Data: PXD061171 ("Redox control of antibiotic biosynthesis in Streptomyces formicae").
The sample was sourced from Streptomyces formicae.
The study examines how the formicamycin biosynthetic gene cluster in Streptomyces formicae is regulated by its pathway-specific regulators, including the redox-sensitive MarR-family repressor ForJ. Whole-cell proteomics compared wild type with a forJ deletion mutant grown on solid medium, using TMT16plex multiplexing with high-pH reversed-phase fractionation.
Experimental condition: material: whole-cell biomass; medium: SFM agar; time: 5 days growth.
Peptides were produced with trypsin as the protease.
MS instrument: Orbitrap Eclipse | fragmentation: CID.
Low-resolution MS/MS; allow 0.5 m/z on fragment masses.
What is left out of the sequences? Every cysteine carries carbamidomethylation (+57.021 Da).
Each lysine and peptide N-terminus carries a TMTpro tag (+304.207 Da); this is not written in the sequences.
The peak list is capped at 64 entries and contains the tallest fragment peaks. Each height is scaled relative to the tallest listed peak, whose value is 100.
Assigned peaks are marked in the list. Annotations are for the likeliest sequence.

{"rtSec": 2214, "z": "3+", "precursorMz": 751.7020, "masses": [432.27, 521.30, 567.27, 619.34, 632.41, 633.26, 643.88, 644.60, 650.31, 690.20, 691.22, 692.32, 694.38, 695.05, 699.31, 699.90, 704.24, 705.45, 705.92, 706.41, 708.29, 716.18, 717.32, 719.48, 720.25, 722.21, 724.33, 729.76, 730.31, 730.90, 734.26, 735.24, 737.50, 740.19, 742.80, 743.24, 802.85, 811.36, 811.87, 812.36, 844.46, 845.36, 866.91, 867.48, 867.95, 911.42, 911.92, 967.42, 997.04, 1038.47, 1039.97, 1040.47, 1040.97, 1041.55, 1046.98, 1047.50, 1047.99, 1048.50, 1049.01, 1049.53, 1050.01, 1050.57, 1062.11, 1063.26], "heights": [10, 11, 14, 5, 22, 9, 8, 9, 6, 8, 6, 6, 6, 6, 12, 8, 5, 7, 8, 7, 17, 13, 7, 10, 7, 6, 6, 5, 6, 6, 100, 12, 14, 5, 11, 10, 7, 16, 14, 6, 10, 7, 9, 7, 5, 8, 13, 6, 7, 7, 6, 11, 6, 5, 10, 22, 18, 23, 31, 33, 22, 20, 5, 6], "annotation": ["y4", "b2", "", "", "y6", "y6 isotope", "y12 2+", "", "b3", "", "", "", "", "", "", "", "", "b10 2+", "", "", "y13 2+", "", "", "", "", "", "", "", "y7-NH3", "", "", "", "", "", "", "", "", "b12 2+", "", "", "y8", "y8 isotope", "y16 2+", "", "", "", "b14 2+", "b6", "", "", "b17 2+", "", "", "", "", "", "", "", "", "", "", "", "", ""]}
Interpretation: TDETSETQGRPDAEAVSR - 90%
Calculated monoisotopic mass: 2252.0841 Da
Precursor error: +0.0 ppm
Explained intensity: 22%
Bonds covered: 8 of 17
Organism: Streptomyces formicae
Order not shown by the fragments: T1-D2, T4-S5, T7-R10, P11-D12, A13-E14, A15-S17